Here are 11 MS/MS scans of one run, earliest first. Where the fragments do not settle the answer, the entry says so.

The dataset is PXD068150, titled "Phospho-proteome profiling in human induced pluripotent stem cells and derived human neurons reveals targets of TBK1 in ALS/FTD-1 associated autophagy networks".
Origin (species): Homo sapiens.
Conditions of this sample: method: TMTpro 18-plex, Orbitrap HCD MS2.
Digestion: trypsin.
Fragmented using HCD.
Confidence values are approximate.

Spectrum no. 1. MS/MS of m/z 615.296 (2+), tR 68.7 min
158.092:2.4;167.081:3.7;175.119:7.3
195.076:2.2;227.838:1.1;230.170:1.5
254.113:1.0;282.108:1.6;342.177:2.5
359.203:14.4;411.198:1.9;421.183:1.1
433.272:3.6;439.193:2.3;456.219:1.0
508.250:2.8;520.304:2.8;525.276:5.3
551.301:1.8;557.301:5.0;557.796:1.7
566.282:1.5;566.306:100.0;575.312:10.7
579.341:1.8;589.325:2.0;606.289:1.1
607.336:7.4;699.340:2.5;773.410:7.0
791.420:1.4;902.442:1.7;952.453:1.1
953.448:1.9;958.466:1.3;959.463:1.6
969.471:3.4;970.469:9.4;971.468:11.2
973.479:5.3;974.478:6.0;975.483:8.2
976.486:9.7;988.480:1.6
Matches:
#1 (+304.21)-QSSPS(+79.97)PSR (0.98)
Cleavages seen: 5 of 7; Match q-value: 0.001; Protein's organism: Homo sapiens
What each peak is:
175.119: y1
359.203: y3
433.272: b1
520.304: b2
607.336: b3
158.092: y1-NH3
342.177: y3-NH3
525.276: y5-H3PO4
699.340: y7-H3PO4
589.325: b3-H2O
773.410: b5-H3PO4
579.341: a3
566.306: precursor-H3PO4++
606.289: precursor-H2O++

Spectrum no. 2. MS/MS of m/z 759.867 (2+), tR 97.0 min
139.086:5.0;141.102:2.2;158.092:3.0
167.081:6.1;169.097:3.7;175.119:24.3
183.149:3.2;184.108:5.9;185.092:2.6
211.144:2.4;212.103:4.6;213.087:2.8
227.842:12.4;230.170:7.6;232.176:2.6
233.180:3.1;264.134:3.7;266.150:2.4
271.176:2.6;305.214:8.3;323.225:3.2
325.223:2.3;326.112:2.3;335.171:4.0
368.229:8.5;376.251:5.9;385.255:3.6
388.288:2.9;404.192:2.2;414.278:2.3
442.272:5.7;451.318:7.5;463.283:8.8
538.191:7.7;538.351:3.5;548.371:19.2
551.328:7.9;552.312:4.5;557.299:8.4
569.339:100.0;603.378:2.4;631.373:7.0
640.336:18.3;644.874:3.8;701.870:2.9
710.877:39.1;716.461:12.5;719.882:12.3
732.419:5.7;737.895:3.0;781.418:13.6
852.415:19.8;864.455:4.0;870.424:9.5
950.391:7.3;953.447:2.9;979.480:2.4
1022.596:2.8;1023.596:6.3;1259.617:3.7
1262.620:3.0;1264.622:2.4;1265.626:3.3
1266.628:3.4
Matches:
#1 (+304.21)-HDT(+79.97)PDPSPLR (0.99)
Cleavages seen: 6 of 9; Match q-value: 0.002; Protein's organism: Homo sapiens
What each peak is:
175.119: y1
385.255: y3
569.339: y5
781.418: y7
442.272: b1
557.299: b2
950.391: b5
158.092: y1-NH3
271.176: y2-NH3
368.229: y3-NH3
551.328: y5-H2O
552.312: y5-NH3
864.455: y8-H3PO4
979.480: y9-H3PO4
640.336: b3-H3PO4
852.415: b5-H3PO4
414.278: a1
710.877: precursor-H3PO4++
167.081: int(PS-H2O)
183.149: int(PL-CO)
185.092: int(PS)
211.144: int(PL)
213.087: int(PD)
305.214: intact tag

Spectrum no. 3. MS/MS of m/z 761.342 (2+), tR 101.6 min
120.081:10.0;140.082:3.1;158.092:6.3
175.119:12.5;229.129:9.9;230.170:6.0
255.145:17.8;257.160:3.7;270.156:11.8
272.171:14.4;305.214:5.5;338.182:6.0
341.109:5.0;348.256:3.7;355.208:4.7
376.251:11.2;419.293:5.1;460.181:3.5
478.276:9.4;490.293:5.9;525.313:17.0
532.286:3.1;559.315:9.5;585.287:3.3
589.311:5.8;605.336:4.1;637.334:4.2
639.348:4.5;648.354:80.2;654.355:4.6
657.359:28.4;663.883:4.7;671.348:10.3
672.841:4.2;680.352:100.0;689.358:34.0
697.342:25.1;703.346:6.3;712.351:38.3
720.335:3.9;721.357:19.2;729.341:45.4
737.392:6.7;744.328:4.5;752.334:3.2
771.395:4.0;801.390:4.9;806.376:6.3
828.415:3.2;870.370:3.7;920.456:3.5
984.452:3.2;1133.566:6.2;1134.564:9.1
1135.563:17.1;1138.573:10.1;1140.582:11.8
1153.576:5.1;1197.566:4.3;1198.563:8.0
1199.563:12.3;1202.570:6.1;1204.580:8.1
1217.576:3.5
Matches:
#1 (+304.21)-ANS(+79.97)M(+15.99)EGLM(+15.99)PR (0.99)
Cleavages seen: 6 of 9; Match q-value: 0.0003; Protein's organism: Homo sapiens
What each peak is:
175.119: y1
272.171: y2
532.286: y4
589.311: y5
376.251: b1
490.293: b2
158.092: y1-NH3
255.145: y2-NH3
355.208: y3-CH4SO
525.313: y5-CH4SO
654.355: y6-CH4SO
801.390: y7-CH4SO
559.315: b3-H3PO4
348.256: a1
712.351: precursor-H3PO4++
729.341: precursor-CH4SO++
752.334: precursor-H2O++
305.214: intact tag

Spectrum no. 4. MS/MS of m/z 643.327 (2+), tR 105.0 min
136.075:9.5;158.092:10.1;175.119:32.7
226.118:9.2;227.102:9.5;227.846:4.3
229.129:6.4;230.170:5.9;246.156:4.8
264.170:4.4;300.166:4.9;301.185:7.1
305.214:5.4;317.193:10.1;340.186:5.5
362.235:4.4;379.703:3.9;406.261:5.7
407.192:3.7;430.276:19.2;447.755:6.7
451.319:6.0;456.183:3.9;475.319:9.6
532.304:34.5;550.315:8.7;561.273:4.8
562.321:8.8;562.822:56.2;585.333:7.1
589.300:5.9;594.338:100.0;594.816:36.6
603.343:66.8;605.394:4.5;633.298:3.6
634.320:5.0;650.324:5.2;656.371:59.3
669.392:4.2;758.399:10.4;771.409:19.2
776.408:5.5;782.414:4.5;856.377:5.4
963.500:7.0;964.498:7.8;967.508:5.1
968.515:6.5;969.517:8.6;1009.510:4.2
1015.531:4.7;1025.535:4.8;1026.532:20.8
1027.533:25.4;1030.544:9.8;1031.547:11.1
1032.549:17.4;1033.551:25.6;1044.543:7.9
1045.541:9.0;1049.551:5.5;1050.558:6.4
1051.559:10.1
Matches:
#1 (+304.21)-TGS(+79.97)PELAAR (0.99)
Cleavages seen: 6 of 8; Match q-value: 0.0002; Protein's organism: Homo sapiens
What each peak is:
175.119: y1
246.156: y2
317.193: y3
430.276: y4
656.371: y6
406.261: b1
856.377: b5
158.092: y1-NH3
229.129: y2-NH3
300.166: y3-NH3
782.414: y8-H3PO4
532.304: b3-H3PO4
758.399: b5-H3PO4
594.338: precursor-H3PO4++
634.320: precursor-H2O++
340.186: int(PEL)
305.214: intact tag

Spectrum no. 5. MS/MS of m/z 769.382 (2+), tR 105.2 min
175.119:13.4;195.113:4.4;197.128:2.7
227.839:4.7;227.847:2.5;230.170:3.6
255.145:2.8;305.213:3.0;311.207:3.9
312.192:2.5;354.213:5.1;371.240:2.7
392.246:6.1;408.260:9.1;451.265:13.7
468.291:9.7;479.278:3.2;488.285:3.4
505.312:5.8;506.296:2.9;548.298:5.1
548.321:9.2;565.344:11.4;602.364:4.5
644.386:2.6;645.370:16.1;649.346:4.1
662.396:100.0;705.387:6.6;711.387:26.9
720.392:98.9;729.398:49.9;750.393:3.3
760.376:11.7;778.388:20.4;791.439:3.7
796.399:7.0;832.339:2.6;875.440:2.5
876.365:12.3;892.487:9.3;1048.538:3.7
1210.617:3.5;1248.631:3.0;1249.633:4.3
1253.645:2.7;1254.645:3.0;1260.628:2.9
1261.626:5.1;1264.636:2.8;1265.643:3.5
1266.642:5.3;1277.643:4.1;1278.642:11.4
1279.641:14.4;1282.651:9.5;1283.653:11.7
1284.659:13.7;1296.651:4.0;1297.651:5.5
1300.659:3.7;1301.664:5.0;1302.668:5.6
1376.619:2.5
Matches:
#1 (+304.21)-SSS(+79.97)TEPPPPVR (0.98)
Cleavages seen: 9 of 10; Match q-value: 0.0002; Protein's organism: Homo sapiens
What each peak is:
175.119: y1
371.240: y3
468.291: y4
565.344: y5
662.396: y6
791.439: y7
892.487: y8
392.246: b1
479.278: b2
876.365: b5
354.213: y3-NH3
451.265: y4-NH3
548.321: y5-NH3
645.370: y6-NH3
1048.538: y10-H3PO4
548.298: b3-H3PO4
649.346: b4-H3PO4
778.388: b5-H3PO4
875.440: b6-H3PO4
720.392: precursor-H3PO4++
760.376: precursor-H2O++
195.113: int(PP)
197.128: int(PV)
488.285: int(PPPPV)
305.213: intact tag

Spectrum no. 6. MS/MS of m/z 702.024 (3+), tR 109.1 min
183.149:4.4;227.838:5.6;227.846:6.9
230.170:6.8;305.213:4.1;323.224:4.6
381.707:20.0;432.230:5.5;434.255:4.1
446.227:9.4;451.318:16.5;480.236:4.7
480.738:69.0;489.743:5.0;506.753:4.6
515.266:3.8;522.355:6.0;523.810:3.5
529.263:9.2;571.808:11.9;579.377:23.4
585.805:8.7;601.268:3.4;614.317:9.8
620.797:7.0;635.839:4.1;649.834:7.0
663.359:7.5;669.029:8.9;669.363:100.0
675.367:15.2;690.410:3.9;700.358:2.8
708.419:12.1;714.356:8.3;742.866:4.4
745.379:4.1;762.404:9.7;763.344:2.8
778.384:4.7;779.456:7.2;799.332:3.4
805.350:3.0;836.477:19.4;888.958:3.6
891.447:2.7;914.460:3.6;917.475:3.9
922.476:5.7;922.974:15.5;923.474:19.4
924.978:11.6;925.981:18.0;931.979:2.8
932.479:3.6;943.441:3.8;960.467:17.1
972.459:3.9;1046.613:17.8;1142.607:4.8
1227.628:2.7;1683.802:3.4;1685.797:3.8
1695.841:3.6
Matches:
#1 (+304.21)-ERGDES(+79.97)PLGAEGAK(+304.21) (0.99)
Cleavages seen: 10 of 13; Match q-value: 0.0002; Protein's organism: Homo sapiens
What each peak is:
451.318: y1
522.355: y2
579.377: y3
708.419: y4
779.456: y5
836.477: y6
1046.613: y8
523.810: y8++
434.255: b1
762.404: b4
381.707: b4++
891.447: b5
446.227: b5++
763.344: b11++
690.410: y4-H2O
745.379: b4-NH3
960.467: b6-H3PO4
480.738: b6-H3PO4++
529.263: b7-H3PO4++
585.805: b8-H3PO4++
1227.628: b9-H3PO4
614.317: b9-H3PO4++
649.834: b10-H3PO4++
714.356: b11-H3PO4++
742.866: b12-H3PO4++
778.384: b13-H3PO4++
669.363: precursor-H3PO4+++
305.213: intact tag

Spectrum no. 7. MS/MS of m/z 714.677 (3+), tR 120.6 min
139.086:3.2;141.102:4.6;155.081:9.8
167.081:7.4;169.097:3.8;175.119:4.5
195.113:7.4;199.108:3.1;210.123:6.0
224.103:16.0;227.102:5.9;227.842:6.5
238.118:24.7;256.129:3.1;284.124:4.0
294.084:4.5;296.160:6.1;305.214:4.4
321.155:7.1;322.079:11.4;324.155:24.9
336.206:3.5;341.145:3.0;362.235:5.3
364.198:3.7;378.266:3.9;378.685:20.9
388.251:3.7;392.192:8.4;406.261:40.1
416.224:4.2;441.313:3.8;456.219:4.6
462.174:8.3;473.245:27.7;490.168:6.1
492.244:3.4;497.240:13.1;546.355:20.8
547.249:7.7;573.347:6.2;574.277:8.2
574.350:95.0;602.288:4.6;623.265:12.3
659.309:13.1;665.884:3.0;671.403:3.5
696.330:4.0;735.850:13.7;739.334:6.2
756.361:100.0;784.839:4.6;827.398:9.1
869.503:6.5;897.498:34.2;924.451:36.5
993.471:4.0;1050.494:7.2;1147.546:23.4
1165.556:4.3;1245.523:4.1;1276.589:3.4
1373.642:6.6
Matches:
#1 (+304.21)-TPAPPEPGS(+79.97)PAPGEGPSGR (0.99)
Cleavages seen: 12 of 18; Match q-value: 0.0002; Protein's organism: Homo sapiens
What each peak is:
175.119: y1
416.224: y4
473.245: y5
602.288: y6
659.309: y7
756.361: y8
378.685: y8++
827.398: y9
924.451: y10
1245.523: y13
623.265: y13++
784.839: y16++
406.261: b1
574.350: b3
671.403: b4
897.498: b6
456.219: y5-NH3
321.155: y7-H2O++
739.334: y8-NH3
993.471: y11-H3PO4
497.240: y11-H3PO4++
1050.494: y12-H3PO4
1147.546: y13-H3PO4
574.277: y13-H3PO4++
1276.589: y14-H3PO4
1373.642: y15-H3PO4
735.850: y16-H3PO4++
378.266: a1
546.355: a3
869.503: a6
141.102: int(PA-CO)
155.081: int(PG)
169.097: int(PA)
195.113: int(PP)
199.108: int(PE-CO)
227.102: int(PE)
284.124: int(EPG)
322.079: int(PGS(+79.97))
324.155: int(PPE)
341.145: int(PGEG)
490.168: int(PGS(+79.97)PA)
492.244: int(PAPPE)
305.214: intact tag

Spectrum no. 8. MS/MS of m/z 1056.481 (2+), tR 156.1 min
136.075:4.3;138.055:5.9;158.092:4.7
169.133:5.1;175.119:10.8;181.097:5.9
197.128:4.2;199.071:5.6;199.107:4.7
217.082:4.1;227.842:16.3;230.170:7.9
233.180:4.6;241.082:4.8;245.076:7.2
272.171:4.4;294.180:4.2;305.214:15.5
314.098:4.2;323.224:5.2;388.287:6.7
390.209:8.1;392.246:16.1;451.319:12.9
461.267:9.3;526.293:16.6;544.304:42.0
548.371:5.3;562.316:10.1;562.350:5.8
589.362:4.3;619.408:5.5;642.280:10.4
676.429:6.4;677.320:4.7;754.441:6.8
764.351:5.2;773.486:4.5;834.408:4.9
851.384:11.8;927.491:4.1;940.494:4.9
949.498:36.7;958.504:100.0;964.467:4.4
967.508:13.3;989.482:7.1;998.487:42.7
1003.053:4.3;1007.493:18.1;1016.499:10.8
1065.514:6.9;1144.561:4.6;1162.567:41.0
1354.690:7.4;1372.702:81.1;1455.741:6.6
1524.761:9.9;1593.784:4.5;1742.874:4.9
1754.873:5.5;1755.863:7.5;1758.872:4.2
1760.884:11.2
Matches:
#1 (+304.21)-SS(+79.97)T(+79.97)PLPTISSSAENTR (0.98)
Cleavages seen: 10 of 15; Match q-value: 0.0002; Protein's organism: Homo sapiens
What each peak is:
175.119: y1
390.209: y3
677.320: y6
764.351: y7
851.384: y8
964.467: y9
1065.514: y10
1162.567: y11
1372.702: y13
392.246: b1
158.092: y1-NH3
1144.561: y11-H2O
1354.690: y13-H2O
1455.741: y14-H3PO4
461.267: b2-H3PO4
642.280: b3-H3PO4
1007.493: precursor-H3PO4++
305.214: intact tag

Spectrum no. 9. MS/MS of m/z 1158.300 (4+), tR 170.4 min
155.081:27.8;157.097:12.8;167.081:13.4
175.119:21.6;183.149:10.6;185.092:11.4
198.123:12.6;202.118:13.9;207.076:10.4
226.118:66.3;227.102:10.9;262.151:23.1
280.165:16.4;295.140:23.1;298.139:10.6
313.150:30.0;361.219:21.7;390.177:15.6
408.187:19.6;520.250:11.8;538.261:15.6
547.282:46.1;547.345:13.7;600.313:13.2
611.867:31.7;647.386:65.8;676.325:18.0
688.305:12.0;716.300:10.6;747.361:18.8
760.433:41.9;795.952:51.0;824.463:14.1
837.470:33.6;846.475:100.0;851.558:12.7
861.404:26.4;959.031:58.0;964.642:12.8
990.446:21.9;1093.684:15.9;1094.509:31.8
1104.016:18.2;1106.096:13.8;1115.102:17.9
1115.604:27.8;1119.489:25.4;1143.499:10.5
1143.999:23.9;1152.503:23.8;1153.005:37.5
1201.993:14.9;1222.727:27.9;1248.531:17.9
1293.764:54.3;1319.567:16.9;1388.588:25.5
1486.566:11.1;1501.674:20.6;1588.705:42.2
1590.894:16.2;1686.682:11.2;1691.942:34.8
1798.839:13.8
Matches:
#1 (+304.21)-NK(+304.21)IEEAPEATPQPSQPGPSS(+79.97)PISLS(+79.97)AEEENAEGEVSR (0.80)
#2 (+304.21)-NK(+304.21)IEEAPEATPQPSQPGPS(+79.97)SPISLS(+79.97)AEEENAEGEVSR (0.15)
Protein's organism: Homo sapiens
What each peak is (first sequence):
175.119: y1
262.151: y2
361.219: y3
547.282: y5
676.325: y6
747.361: y7
861.404: y8
990.446: y9
1119.489: y10
1248.531: y11
1319.567: y12
1486.566: y13
1686.682: y15
851.558: b2
964.642: b3
1093.684: b4
547.345: b4++
1222.727: b5
611.867: b5++
1293.764: b6
647.386: b6++
760.433: b8++
1590.894: b9
795.952: b9++
1691.942: b10
846.475: b10++
959.031: b12++
1115.102: b15++
1388.588: y13-H3PO4
1501.674: y14-H3PO4
1588.705: y15-H3PO4
1798.839: y17-H3PO4
1152.503: y22-H3PO4++
837.470: b10-H2O++
1106.096: b15-H2O++
155.081: int(PG)
157.097: int(PS-CO)
167.081: int(PS-H2O)
185.092: int(PS)
198.123: int(PQ-CO)
226.118: int(PQ)
227.102: int(PE)
295.140: int(QPS-H2O)
298.139: int(EAP)
313.150: int(QPS)
538.261: int(PQPSQ)
1115.604: b15++ M+1
1153.005: y22-H3PO4++ M+1

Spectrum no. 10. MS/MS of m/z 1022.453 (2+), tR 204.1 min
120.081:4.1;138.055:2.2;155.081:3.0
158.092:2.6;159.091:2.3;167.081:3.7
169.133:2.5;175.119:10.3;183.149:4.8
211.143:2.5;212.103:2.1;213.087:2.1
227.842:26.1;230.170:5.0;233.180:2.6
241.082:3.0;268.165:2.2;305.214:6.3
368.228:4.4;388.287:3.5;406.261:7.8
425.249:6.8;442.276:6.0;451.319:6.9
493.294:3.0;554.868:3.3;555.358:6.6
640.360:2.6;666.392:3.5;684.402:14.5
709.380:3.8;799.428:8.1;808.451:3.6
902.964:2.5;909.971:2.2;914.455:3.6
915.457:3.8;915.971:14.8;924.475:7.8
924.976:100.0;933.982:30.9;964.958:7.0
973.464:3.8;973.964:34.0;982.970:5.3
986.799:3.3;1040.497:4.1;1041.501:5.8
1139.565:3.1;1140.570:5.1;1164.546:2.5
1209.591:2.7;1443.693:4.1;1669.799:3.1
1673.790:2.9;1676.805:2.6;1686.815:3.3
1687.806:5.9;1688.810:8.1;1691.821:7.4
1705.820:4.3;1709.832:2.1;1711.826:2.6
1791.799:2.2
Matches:
#1 (+304.21)-TSFS(+79.97)VGS(+79.97)DDELGPIR (0.99)
Cleavages seen: 9 of 14; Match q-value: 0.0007; Protein's organism: Homo sapiens
What each peak is:
175.119: y1
442.276: y4
555.358: y5
684.402: y6
799.428: y7
914.455: y8
406.261: b1
493.294: b2
640.360: b3
158.092: y1-NH3
368.228: y3-NH3
425.249: y4-NH3
666.392: y6-H2O
1040.497: y10-H3PO4
1139.565: y11-H3PO4
709.380: b4-H3PO4
808.451: b5-H3PO4
973.464: precursor-H3PO4++
268.165: int(LGP)
120.081: imm F
305.214: intact tag
915.457: y8 M+1

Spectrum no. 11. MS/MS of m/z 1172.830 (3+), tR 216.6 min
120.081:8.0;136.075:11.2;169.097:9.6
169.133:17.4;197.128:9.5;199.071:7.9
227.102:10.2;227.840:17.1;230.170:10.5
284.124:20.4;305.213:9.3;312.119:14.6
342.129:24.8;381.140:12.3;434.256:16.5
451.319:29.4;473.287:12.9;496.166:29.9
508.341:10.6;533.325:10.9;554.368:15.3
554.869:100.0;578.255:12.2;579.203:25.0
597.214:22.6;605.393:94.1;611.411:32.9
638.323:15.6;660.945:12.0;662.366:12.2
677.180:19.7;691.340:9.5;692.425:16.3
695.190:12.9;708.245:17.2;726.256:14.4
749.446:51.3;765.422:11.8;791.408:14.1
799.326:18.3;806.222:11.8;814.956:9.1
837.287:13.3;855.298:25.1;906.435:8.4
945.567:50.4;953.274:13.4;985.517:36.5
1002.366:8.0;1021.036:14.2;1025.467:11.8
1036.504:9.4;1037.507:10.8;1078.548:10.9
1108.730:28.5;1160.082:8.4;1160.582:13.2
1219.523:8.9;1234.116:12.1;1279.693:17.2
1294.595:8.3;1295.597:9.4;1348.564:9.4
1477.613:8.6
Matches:
#1 (+42.01)-AS(+79.97)ES(+79.97)DTEEFYDAPEDVHLGGGYPVGSPGK(+304.21) (0.45)
#2 (+42.01)-AS(+79.97)ESDT(+79.97)EEFYDAPEDVHLGGGYPVGSPGK(+304.21) (0.35)
#3 (+42.01)-ASES(+79.97)DT(+79.97)EEFYDAPEDVHLGGGYPVGSPGK(+304.21) (0.20)
Protein's organism: Homo sapiens
What each peak is (first sequence):
451.319: y1
508.341: y2
605.393: y3
692.425: y4
749.446: y5
945.567: y7
473.287: y7++
1279.693: y11
765.422: y13++
814.956: y14++
985.517: y17++
1021.036: y18++
1078.548: y19++
1160.082: y20++
312.119: b3-H3PO4
695.190: b6-H3PO4
953.274: b8-H3PO4
284.124: int(DAP)
342.129: int(PED)
578.255: int(PEDVH)
691.340: int(PEDVHL)
120.081: imm F
136.075: imm Y
305.213: intact tag
1160.582: y20++ M+1